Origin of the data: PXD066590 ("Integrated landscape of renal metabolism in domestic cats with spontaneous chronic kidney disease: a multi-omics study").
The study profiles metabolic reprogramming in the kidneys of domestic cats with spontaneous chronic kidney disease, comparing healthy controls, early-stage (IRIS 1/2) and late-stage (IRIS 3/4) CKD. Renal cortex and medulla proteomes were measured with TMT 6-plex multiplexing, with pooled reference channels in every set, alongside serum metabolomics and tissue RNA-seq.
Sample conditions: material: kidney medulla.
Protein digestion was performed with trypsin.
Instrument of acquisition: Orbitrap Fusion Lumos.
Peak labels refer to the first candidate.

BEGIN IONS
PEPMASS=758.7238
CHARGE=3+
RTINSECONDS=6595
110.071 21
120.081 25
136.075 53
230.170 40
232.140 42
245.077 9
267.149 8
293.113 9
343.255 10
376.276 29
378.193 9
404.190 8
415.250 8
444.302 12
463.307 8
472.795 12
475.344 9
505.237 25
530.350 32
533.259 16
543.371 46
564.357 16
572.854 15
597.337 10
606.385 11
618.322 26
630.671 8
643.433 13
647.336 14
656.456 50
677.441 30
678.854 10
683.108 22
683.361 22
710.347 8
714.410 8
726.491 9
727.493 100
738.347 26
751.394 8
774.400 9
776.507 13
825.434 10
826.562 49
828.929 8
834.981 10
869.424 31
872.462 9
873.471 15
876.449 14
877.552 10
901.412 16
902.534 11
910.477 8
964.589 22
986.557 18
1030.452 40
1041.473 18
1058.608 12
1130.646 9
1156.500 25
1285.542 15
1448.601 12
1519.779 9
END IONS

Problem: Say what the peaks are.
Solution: 232.140 (y2 +GR), 404.190 (y4 +GN[Deamidated]), 505.237 (y5 +T), 618.322 (y6 +L), 378.193 (y7++ +H), 869.424 (y9 +GG), 1041.473 (y11 +GD), 1156.500 (y12 +D), 1285.542 (y13 +E), 1448.601 (y14 +Y), 343.255 (b1 +[TMT6plex]-I), 444.302 (b2 +T), 543.371 (b3 +V), 656.456 (b4 +I), 727.493 (b5 +A), 826.562 (b6 +V), 1519.779 (b13), 828.929 (b14++ +H), 245.077 (internal ED), 293.113 (internal YE), 110.071 (imm H), 136.075 (imm Y), 230.170 (tag ion)

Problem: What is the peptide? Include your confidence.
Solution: [TMT6plex]-ITVIAVYEDGDGGHLTGN[Deamidated]GR
How sure: 98%

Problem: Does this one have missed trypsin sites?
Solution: The peptide contains none.

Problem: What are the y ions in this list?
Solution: y2, y4, y5, y6, y7, y9, y11, y12, y13 and y14.

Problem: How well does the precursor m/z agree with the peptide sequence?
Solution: Since the calculated m/z is 758.7236, the error works out to +0.2 ppm.

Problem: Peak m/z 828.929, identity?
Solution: The ion b14++ accounts for m/z 828.929: the first 14 residues (ITVIAVYEDGDGGH), charge 2+.